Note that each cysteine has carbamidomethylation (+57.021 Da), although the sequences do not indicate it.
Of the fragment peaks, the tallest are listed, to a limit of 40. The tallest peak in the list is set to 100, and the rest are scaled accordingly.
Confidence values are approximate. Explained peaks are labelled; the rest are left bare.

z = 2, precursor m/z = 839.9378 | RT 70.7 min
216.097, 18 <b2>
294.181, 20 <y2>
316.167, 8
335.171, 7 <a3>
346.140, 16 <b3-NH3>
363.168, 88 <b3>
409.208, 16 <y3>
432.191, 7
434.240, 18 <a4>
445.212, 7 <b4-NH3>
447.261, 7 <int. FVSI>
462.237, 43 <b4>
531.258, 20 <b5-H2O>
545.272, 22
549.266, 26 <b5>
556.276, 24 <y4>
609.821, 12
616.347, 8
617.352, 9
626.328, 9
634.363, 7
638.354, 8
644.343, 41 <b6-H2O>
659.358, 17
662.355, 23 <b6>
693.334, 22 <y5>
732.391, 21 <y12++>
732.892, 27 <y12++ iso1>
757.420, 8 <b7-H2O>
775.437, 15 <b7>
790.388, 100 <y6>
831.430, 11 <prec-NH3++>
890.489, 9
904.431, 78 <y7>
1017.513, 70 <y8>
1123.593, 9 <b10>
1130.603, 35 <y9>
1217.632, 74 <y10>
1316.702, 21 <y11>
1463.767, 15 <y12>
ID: SQFVSIINPHFDFK
Probability correct: 0.75
Measured neutral mass: 1677.861 Da

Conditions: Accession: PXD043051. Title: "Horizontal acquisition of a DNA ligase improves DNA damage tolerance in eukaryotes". Species sampled: Adineta vaga. Proteins were subjected to digestion with trypsin. Data acquired on timsTOF Pro.